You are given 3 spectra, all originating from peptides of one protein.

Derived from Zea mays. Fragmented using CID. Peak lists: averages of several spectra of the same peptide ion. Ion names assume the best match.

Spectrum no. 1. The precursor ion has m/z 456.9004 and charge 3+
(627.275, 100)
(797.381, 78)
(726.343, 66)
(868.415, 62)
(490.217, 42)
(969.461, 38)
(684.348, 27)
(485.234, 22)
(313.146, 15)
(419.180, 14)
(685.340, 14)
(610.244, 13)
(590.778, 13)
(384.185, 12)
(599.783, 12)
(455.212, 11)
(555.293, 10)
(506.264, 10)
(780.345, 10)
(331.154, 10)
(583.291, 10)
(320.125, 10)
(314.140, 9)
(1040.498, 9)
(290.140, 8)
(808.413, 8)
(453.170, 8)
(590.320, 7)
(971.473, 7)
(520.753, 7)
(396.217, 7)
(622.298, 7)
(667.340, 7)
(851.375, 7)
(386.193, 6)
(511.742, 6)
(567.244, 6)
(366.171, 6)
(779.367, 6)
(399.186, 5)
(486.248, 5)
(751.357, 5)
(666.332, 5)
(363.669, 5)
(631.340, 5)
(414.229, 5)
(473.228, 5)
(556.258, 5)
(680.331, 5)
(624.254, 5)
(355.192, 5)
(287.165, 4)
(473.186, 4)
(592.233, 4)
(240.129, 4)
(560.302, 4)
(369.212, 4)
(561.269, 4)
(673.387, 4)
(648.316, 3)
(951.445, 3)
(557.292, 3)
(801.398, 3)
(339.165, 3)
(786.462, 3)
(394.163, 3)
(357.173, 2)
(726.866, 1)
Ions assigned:
240.129	b(3)-H2O
290.140	y(2)
314.140	y(5)++
331.154	internal SAAT
363.669	y(6)++
399.186	y(7)++
419.180	y(3)
453.170	internal HAED
473.186	y(4)-NH3
485.234	y(9)++
490.217	y(4)
511.742	y(10)-H2O++
520.753	y(10)++
590.778	y(12)-H2O++
599.783	y(12)++
610.244	y(5)-NH3
627.275	y(5)
726.343	y(6)
779.367	y(7)-H2O
780.345	y(7)-NH3
797.381	y(7)
851.375	y(8)-NH3
868.415	y(8)
951.445	y(9)-H2O
969.461	y(9)
1040.498	y(10)
Proposed peptide: AVSAATAAVHAEDR (near certain)

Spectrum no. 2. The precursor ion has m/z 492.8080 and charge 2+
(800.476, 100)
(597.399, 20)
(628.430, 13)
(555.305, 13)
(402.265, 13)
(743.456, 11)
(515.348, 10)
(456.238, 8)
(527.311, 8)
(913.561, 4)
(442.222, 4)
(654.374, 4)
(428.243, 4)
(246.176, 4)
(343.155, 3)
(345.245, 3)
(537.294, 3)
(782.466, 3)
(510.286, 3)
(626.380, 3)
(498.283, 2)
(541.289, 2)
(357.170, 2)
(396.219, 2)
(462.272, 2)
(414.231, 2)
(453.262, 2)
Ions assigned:
246.176	y(2)
345.245	y(3)
357.170	b(4)
402.265	y(4)
515.348	y(5)
628.430	y(6)
743.456	y(7)
782.466	y(8)-H2O
800.476	y(8)
913.561	y(9)
Proposed peptide: AIGDLIGVVK (near certain)

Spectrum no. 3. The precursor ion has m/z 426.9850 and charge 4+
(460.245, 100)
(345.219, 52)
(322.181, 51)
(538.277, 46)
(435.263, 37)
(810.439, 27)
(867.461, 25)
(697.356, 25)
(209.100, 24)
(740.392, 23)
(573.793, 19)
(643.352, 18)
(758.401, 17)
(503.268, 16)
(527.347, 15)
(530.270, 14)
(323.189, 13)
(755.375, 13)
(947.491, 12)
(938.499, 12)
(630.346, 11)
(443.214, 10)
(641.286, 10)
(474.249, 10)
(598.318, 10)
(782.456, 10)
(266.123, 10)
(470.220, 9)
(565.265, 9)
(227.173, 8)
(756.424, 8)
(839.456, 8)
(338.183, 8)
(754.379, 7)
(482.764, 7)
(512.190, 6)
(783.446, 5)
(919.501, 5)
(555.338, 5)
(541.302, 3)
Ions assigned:
209.100	b(2)
227.173	internal LL
266.123	internal HQ
322.181	b(3)
323.189	b(3) iso1
345.219	y(3)
435.263	b(4)
443.214	y(4)-NH3
460.245	y(4)
474.249	b(8)++
538.277	b(9)++
541.302	y(5)-H2O
573.793	b(10)++
630.346	y(6)
697.356	b(6)
740.392	y(7)-H2O
758.401	y(7)
810.439	b(7)
919.501	a(8)
947.491	b(8)
Proposed peptide: AHLLFDLHQAVDGLR (near certain)

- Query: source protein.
  Adenylosuccinate synthetase, chloroplastic (PURA, O24578).

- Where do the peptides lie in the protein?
  AVSAATAAVHAEDR (42-55), AHLLFDLHQAVDGLR (163-177), AIGDLIGVVK (317-326).

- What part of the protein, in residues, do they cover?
  Residues covered: 39; residues in the protein: 484; coverage: 8%.